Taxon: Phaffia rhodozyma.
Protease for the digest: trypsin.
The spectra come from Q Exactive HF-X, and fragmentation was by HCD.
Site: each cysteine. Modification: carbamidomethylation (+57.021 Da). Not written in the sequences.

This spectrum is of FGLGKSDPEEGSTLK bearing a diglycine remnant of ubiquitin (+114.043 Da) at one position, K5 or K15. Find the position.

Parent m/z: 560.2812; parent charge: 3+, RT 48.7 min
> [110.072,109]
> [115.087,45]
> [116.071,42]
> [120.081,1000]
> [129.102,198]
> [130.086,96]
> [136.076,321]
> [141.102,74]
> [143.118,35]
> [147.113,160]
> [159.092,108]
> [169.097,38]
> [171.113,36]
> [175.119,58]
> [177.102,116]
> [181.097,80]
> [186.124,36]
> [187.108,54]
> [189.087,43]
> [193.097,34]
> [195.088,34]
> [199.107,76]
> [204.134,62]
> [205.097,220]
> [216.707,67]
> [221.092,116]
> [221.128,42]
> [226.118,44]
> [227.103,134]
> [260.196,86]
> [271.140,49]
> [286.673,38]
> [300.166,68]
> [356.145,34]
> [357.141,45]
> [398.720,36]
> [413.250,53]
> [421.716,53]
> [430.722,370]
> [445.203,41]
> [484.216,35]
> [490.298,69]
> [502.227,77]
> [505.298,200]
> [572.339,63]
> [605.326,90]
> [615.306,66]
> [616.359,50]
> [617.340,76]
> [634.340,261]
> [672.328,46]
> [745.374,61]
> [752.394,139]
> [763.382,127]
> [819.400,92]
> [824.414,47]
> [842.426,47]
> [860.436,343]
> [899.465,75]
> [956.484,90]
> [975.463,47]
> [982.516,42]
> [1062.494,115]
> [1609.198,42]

With the modification on K5 there is a fit to y8 2+ at 430.722, y6 at 634.340 and y8 at 860.436; with it on K15 there is not. The modification is assigned to K5: FGLGK(+114.04)SDPEEGSTLK.

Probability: 99%
Explained peaks: imm F = 120.081, y1-H2O = 129.102, y1-NH3 = 130.086, int. GL-CO = 143.118, y1 = 147.113, int. GL = 171.113, a2 = 177.102, int. ST = 189.087, int. PE-CO = 199.107, b2 = 205.097, int. PE = 227.103, y2 = 260.196, int. GK(+114.04) = 300.166, int. PEE = 356.145, int. LGK(+114.04) = 413.250, y8-H2O 2+ = 421.716, y8 2+ = 430.722, int. K(+114.04)SD = 445.203, int. GK(+114.04)SD = 502.227, y5 = 505.298, b5 = 617.340, y6 = 634.340, y12-H2O 2+ = 672.328, y7-H2O = 745.374, y7 = 763.382, b7 = 819.400, y8-H2O = 842.426, y8 = 860.436, y9 = 975.463, y10 = 1062.494